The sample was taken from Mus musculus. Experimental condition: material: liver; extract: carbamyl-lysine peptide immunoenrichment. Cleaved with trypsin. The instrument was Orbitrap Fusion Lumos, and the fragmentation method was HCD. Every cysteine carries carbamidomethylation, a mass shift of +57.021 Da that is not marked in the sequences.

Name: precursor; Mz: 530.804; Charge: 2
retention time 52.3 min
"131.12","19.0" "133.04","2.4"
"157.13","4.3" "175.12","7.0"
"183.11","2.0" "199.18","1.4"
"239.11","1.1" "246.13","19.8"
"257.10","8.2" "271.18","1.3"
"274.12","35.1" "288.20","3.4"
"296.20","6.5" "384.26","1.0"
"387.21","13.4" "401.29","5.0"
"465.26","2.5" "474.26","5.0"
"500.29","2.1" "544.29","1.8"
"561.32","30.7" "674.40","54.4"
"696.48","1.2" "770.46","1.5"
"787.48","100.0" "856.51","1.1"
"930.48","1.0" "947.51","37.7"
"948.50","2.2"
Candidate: LCLLCLLR, 0.99
Modified residues: only the fixed ones; Molecular formula: C46H85N13O11S2; Explained intensity: 87%; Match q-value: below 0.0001; From protein: Solute carrier family 22 (organic cation transporter), member 26 (Slc22a26, Q91WJ2); Location: 350-357; Organism: Mus musculus; Precursor neutral mass: 1059.593 Da; Order taken from the database: none
Matched peaks: 133.04 = imm. C(cam), 175.12 = y1, 246.13 = a2, 271.18 = y2-NH3, 274.12 = b2, 288.20 = y2, 384.26 = y3-NH3, 387.21 = b3, 401.29 = y3, 474.26 = y7²⁺, 500.29 = b4, 544.29 = y4-NH3, 561.32 = y4, 674.40 = y5, 770.46 = y6-NH3, 787.48 = y6, 930.48 = y7-NH3, 947.51 = y7